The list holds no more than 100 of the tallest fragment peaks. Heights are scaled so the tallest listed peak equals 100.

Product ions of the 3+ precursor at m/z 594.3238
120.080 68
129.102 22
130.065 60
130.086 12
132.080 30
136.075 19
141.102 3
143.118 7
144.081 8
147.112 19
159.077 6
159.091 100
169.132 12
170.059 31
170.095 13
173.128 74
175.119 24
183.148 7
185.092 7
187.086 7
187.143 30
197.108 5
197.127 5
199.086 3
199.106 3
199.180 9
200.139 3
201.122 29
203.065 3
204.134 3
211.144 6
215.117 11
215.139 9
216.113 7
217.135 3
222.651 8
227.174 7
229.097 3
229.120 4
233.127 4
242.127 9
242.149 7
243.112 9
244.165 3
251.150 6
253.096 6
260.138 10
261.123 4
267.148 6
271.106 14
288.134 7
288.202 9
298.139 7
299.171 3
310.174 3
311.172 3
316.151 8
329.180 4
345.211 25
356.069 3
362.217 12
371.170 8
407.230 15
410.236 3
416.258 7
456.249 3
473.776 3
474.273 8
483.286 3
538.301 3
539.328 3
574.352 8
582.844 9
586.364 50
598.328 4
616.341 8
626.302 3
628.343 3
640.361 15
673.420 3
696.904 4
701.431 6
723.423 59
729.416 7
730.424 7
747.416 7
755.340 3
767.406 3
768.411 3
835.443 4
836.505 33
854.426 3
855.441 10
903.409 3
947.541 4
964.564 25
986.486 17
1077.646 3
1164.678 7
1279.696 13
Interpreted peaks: 175.119 is y1 +R, 288.202 is y2 +L, 416.258 is y3 +Q, 586.364 is y5 +GL, 723.423 is y6 +H, 362.217 is y6^2, 836.505 is y7 +L, 964.564 is y8 +Q, 1077.646 is y9 +L, 539.328 is y9^2, 1164.678 is y10 +S, 582.844 is y10^2, 1279.696 is y11 +N[Deamidated], 640.361 is y11^2, 696.904 is y12^2 +L, 747.416 is y13^2 +T, 288.134 is b2 +WT, 947.541 is y8-17, 474.273 is y8-17^2, 371.170 is b3-18, 260.138 is a2, 298.139 is int LN[Deamidated]S-18, 299.171 is int GLQ, 311.172 is int SLQ-18, 316.151 is int LN[Deamidated]S, 329.180 is int SLQ, 159.091 is immonium W
Assignment: WTTLN[Deamidated]SLQLHGLQLR, 0.99
Modified residues: deamidation on N5; Monoisotopic mass: 1779.9632 Da; Explained intensity: 36%; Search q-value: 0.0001

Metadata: Origin (species): Mus musculus. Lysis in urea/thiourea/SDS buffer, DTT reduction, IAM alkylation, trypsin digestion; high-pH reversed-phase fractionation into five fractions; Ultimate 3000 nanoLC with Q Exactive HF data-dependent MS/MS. Experimental condition: material: male germ cells; fraction: fraction 5. Cleaved with trypsin. Tandem mass spectra were obtained on Q Exactive HF by means of HCD fragmentation.